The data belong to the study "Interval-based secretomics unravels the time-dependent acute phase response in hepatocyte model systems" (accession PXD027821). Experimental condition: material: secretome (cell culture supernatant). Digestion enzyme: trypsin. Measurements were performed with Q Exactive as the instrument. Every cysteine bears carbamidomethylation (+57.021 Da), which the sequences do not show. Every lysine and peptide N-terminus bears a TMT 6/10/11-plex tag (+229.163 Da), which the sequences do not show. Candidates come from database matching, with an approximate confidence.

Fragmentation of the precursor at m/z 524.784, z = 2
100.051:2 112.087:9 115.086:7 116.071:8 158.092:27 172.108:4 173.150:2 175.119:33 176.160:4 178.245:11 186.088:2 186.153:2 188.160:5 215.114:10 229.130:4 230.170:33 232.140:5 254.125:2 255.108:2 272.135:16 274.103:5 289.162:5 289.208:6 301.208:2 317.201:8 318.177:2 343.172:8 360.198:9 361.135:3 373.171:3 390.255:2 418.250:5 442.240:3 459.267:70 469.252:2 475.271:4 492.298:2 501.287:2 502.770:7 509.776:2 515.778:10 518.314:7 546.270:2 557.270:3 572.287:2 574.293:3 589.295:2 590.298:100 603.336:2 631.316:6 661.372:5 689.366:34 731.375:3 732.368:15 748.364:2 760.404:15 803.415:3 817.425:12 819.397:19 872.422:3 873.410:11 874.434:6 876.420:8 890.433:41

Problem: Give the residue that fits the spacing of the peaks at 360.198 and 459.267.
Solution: A residue mass of 99.068, that of valine (V), matches the observed gap of 99.069.

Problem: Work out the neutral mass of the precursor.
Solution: M = (m/z − 1.00728) × 2 = 1047.553 Da.

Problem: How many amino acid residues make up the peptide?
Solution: Peptide length = 9 residues.

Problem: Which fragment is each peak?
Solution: 590.298 [b4] | 459.267 [y5] | 689.366 [b5] | 230.170 [tag ion] | 175.119 [y1] | 158.092 [y1-NH3] | 272.135 [y3-NH3] | 760.404 [b6] | 732.368 [y8] | 817.425 [b7] | 215.114 [y2-NH3] | 515.778 [parent-H2O++] | 360.198 [y4] | 112.087 [Imm-R-NH3] | 343.172 [y4-NH3] | 317.201 [b1] | 289.208 [a1] | 631.316 [y7] | 661.372 [a5] | 274.103 [int(TGD)] | 418.250 [b2] | 289.162 [y3] | 232.140 [y2] | 475.271 [b3] | 557.270 [y6-NH3] | 442.240 [y5-NH3] | 373.171 [int(TGDV)] | 574.293 [y6] | 390.255 [a2] | 572.287 [b4-H2O] | 186.088 [int(AGG)]

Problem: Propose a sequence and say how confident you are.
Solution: STGDVAGGR
Confidence in the match: very strong, 99%